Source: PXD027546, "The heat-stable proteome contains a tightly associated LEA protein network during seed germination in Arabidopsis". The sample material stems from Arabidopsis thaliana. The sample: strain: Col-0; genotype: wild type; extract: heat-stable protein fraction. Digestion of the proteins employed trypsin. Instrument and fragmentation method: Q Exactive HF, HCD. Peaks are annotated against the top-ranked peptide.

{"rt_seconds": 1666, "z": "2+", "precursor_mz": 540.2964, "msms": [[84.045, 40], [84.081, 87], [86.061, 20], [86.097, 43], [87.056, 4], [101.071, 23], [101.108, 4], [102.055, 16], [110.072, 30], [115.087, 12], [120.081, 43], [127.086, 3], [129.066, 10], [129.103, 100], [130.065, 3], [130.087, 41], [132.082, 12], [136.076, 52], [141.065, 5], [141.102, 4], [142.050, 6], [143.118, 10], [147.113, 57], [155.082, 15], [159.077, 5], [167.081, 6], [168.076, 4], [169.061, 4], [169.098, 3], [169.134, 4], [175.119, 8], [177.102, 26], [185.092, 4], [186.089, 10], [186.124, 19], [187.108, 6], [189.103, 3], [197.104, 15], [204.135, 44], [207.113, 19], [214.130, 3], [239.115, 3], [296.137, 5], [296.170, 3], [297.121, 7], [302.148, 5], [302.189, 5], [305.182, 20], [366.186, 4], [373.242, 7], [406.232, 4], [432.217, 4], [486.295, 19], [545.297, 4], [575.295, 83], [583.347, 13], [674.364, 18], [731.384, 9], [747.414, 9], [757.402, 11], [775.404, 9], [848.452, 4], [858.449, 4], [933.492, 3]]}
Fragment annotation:
- immonium K-NH3, 84.081
- immonium K, 101.108
- immonium F, 120.081
- y1-H2O, 129.103
- y1-NH3, 130.087
- y1, 147.113
- y2-H2O, 186.124
- y2-NH3, 187.108
- b2-NH3, 197.104
- y2, 204.135
- b2, 214.130
- b3-NH3, 296.170
- y3, 305.182
- y4, 406.232
- b5, 575.295
- b6, 674.364
- a7, 747.414
- b7-H2O, 757.402
- b7, 775.404
- y8-H2O, 848.452
- b8-H2O, 858.449
Top hit: GRVFDVTTGK, 99%
Calculated mass: 1078.5771 Da | Mass error: +1.1 ppm | Source protein: Probable steroid-binding protein 3 (MP3, Q9SK39) | Organism: Arabidopsis thaliana | Observed mass: 1078.578 Da